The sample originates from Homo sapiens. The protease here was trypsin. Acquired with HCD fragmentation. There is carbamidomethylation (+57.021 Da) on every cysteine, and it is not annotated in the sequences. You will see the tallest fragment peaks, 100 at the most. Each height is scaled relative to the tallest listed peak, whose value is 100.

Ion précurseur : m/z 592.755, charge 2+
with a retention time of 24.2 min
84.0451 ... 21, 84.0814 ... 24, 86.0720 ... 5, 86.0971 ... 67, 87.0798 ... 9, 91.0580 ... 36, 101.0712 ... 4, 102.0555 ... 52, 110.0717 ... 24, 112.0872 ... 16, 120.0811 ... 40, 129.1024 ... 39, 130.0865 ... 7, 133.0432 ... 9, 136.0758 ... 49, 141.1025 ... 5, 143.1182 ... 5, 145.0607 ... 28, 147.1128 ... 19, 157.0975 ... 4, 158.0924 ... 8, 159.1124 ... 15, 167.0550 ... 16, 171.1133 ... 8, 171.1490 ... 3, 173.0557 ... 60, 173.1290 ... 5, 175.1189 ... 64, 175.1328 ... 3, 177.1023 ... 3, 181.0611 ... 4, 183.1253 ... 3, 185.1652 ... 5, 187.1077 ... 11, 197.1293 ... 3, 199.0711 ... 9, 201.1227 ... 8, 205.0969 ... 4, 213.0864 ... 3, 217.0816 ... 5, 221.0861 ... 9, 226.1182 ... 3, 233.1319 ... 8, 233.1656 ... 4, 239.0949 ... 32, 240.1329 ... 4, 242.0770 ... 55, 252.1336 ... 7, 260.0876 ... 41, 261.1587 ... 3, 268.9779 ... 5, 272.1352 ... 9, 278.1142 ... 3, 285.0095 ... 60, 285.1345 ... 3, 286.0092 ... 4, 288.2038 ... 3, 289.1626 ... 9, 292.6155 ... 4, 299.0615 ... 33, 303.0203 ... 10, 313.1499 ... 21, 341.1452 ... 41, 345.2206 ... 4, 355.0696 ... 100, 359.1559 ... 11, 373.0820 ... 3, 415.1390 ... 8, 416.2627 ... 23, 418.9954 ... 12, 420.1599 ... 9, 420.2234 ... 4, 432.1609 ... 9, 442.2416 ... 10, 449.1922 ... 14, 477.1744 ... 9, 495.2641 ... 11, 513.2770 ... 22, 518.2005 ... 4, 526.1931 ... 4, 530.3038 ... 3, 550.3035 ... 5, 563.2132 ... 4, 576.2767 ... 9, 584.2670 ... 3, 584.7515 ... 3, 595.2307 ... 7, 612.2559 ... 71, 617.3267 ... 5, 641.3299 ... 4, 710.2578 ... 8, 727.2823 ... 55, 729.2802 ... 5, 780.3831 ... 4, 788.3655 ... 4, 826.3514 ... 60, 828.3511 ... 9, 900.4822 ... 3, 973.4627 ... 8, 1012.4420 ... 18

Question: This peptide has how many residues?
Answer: The peptide has 9 residues.

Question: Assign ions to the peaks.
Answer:
175.1189 y_1 +R
289.1626 y_2 +N
449.1922 y_3 +C
612.2559 y_4 +Y
727.2823 y_5 +D
826.3514 y_6 +V
1012.4420 y_8 +SV
173.0557 b_1 +(carb)-E
260.0876 b_2 +S
359.1559 b_3 +V
158.0924 y_1-NH3
272.1352 y_2-NH3
432.1609 y_3-NH3
595.2307 y_4-NH3
710.2578 y_5-NH3
242.0770 b_2-H2O
341.1452 b_3-H2O
145.0607 a_1
84.0451 immonium E-H2O
102.0555 immonium E
112.0872 immonium R-NH3
133.0432 immonium C(cam)
136.0758 immonium Y

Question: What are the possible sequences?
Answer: {"(carb)-ESVVDYCNR": "very strong, 99%"}